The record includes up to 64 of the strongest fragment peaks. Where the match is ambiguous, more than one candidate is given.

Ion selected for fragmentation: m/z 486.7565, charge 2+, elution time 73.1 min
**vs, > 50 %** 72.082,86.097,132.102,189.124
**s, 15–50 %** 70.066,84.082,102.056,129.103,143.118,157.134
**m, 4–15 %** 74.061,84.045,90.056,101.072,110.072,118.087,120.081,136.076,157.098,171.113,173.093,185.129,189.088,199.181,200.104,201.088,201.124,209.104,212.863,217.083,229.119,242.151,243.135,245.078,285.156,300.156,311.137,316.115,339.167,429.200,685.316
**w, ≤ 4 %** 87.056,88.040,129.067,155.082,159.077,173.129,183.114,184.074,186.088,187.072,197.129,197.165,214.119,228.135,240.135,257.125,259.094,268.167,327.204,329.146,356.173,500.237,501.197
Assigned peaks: 132.102 (y1 +L), 189.124 (y2 +G), 185.129 (b2 +AL), 300.156 (b3 +D), 429.200 (b4 +E), 500.237 (b5 +A), 685.316 (b7 +QG), 171.113 (y2-H2O), 327.204 (y4-H2O), 157.134 (a2), 129.103 (internal-GV-CO), 157.098 (internal-GV), 173.093 (internal-EA-CO), 186.088 (internal-QG), 200.104 (internal-AQ), 201.088 (internal-EA), 201.124 (internal-LD-CO), 214.119 (internal-GVG), 217.083 (internal-DE-CO), 229.119 (internal-LD), 245.078 (internal-DE), 257.125 (internal-AQG), 285.156 (internal-QGV), 311.137 (internal-EAQ-H2O), 316.115 (internal-DEA), 329.146 (internal-EAQ), 72.082 (V immonium), 84.045 (E-H2O immonium), 86.097 (L/I immonium), 88.040 (D immonium), 101.072 (Q immonium), 102.056 (E immonium)
Proposed peptide: ALDEAQGVGL
Conf.: 99%
Not ruled out: none found
Mods: none; Elemental formula: C41H69N11O16; Calculated monoisotopic mass: 971.4924 Da; Precursor mass error: +6.2 ppm; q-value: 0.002; Order taken from the database: A1-L2, Q6-G7

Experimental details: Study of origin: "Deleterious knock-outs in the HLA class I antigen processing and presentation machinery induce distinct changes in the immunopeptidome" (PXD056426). Taxon: Homo sapiens. No protease step here; the peptides were measured undigested. Spectra were acquired by HCD fragmentation; the instrument was Q Exactive HF.